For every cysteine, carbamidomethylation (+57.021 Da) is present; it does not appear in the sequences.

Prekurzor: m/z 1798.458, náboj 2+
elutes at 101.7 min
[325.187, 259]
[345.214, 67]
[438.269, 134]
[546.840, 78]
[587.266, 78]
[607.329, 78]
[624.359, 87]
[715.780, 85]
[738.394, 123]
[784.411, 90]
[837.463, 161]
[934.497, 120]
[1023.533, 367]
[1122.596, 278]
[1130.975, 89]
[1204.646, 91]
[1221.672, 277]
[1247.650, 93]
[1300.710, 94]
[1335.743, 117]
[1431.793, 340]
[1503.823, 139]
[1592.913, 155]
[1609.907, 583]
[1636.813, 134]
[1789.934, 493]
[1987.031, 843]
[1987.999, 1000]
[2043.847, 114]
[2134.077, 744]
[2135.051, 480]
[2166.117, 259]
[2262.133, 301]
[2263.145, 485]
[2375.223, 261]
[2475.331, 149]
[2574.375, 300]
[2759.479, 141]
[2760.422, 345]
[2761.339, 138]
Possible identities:
  NPILWNVADVVIKFPEEEAPSTVLSQNLFTPK [0.90]
Modified residues: none | Matched intensity: 63% | Source protein: Dolichyl-diphosphooligosaccharide--protein glycosyltransferase subunit 2 (RPN2, P04844) | Position in protein: 492-523
What each peak is: 325.187 (b3), 345.214 (y3), 438.269 (b4), 607.329 (b5-NH3), 624.359 (b5), 738.394 (b6), 837.463 (b7), 934.497 (y8), 1023.533 (b9), 1122.596 (b10), 1204.646 (b11-NH3), 1221.672 (b11), 1431.793 (y13), 1592.913 (b14-NH3), 1609.907 (b14), 1789.934 (p-NH3++), 1987.031 (y18), 2134.077 (y19), 2262.133 (y20), 2263.145 (y20 13C), 2375.223 (y21), 2759.479 (y25)

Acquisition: This one is from Homo sapiens. The protease used was trypsin. Fragmented by HCD.